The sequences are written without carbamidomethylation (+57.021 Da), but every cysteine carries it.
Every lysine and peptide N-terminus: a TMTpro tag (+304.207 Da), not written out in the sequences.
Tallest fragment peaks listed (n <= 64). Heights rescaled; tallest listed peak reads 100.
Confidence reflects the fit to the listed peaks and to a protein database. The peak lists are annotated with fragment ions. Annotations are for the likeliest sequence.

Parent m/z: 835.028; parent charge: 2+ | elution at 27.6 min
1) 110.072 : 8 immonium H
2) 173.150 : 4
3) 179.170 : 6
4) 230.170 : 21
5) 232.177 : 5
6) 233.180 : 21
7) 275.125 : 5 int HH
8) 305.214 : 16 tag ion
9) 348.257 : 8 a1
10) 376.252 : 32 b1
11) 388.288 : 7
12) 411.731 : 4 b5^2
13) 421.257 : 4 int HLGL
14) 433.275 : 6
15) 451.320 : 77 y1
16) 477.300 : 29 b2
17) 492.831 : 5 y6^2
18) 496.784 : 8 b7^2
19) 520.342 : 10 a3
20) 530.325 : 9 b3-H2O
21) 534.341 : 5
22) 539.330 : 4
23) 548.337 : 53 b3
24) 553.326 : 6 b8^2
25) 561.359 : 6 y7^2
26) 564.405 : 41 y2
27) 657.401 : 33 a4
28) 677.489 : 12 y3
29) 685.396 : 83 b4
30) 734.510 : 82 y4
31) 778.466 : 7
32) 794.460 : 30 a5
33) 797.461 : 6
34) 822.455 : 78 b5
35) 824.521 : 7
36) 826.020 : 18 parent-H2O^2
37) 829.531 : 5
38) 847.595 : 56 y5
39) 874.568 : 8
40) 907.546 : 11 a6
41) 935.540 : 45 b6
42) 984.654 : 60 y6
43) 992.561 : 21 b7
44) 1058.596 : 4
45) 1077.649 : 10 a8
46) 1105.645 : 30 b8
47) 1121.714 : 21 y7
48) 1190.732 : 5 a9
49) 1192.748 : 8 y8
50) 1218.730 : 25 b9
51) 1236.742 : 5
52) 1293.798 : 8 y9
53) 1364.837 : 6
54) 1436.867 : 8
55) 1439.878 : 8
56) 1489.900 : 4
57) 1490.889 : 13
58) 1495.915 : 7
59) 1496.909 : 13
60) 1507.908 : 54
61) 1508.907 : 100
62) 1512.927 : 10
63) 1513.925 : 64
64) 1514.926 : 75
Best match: ATAHHLGLLK [near certain, 99%]
Explained intensity: 67%
Bonds covered: 9 of 9
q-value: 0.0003
Species: Homo sapiens
Observed mass: 1668.041 Da

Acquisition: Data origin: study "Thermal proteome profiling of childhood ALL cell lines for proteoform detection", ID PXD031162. The sample analysed here came from Homo sapiens. Sample details: material: cells; health: childhood B cell precursor acute lymphoblastic leukemia; extract: soluble protein after heat treatment; fraction: 57. The proteins underwent trypsin digestion. Acquisition: HCD on Q Exactive HF.